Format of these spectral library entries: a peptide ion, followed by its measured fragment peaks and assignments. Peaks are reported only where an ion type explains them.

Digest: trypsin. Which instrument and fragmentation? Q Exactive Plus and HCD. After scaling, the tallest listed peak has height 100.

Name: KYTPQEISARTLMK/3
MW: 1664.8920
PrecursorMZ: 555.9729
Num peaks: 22
129.102 100 y_1-H2O+
130.086 31 y_1-NH3+
136.075 50 immonium Y
147.113 41 y_1+
173.128 10 internal IS-CO
201.123 9 internal IS
215.139 8 internal TL
226.118 16 internal PQ
237.123 8 b_4-NH3++
275.137 6 b_2-NH3+
278.154 9 y_2+
292.165 9 b_2+
355.161 13 internal PQE
637.349 35 y_11++
687.874 10 y_12++
688.373 14 y_12++ isotope
747.368 8 b_6+
806.454 24 y_7+
833.456 10 prec++
919.538 13 y_8+
1048.579 17 y_9+
1176.641 7 y_10+
Conf.: very high

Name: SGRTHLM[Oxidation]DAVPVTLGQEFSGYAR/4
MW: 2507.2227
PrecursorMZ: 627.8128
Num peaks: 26
173.128 20 internal VT-CO
175.118 27 y_1+
186.087 15 internal GQ
187.143 19 internal TL-CO
197.128 32 internal VP
201.122 31 internal VT
215.138 23 internal TL
280.164 55 internal PVT-H2O
298.175 27 internal PVT
457.710 28 b_8++
466.240 31 y_4+
493.226 83 b_9++
542.761 80 b_10++
553.270 52 y_5+
591.285 18 b_11++
640.821 17 b_12++
682.341 27 b_13-H2O++
691.347 21 b_13++
700.337 81 y_6+
829.377 54 y_7+
957.435 22 y_8+
997.433 17 y_9-NH3+
1014.453 44 y_9+
1020.514 18 b_10-CH4SO+
1056.519 21 a_10+
1084.514 100 b_10+
Conf.: very high

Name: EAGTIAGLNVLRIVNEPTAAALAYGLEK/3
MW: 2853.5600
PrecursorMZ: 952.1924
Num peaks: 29
201.086 12 b_2+
258.143 10 y_2-H2O+
276.153 11 y_2+
341.143 63 b_4-H2O+
359.153 21 b_4+
446.258 30 y_4+
454.226 35 b_5-H2O+
525.258 19 b_6-H2O+
582.283 12 b_7-H2O+
602.828 14 y_12++
609.320 38 y_5+
680.357 37 y_6+
793.440 24 y_7+
864.476 29 y_8+
908.479 15 b_10-H2O+
935.513 28 y_9+
965.036 13 y_18++
1006.549 21 y_10+
1071.592 30 y_20++
1107.597 14 y_11+
1128.130 15 y_21++
1148.134 12 y_22-NH3++
1156.645 82 y_22++
1183.654 14 y_23-NH3++
1192.165 100 y_23++
1204.649 69 y_12+
1248.712 31 y_24++
1447.734 23 y_14+
1650.908 17 b_16+
Conf.: very high